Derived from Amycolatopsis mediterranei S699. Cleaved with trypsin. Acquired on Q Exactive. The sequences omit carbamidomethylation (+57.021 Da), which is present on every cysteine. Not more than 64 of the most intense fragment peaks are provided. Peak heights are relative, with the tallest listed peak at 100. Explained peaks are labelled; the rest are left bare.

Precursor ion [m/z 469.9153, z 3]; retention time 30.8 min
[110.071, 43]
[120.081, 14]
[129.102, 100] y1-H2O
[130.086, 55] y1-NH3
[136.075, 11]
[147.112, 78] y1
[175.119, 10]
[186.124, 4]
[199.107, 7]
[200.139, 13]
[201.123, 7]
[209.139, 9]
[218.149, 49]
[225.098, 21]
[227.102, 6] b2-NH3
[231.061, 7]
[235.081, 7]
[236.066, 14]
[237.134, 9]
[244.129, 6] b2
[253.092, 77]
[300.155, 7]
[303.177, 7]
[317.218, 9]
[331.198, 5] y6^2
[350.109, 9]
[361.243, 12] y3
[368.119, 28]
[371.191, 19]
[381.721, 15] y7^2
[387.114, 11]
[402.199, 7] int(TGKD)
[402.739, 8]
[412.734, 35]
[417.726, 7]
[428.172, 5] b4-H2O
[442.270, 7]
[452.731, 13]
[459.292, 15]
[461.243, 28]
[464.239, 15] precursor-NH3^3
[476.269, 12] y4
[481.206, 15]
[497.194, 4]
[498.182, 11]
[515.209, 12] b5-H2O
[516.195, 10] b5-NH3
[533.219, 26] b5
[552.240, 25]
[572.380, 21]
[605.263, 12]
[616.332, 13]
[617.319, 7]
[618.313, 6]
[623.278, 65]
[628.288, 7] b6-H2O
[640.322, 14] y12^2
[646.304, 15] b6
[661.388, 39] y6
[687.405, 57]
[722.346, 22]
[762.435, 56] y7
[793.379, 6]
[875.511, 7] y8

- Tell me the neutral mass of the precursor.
  Applying (m/z − 1.00728) × 3 yields 1406.724 Da.

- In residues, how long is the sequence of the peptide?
  Residue count: 13.

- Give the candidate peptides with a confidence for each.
  KDDSSITGKDTLK - 99%
Likely also present: DHDIAAVAK [z=2] - y2 218.149, b2 253.092, y3 317.218, b3 368.119, y5 459.292, b4 481.206, b5 552.240, b6 623.278, y7 687.405, b7 722.346, b8 793.379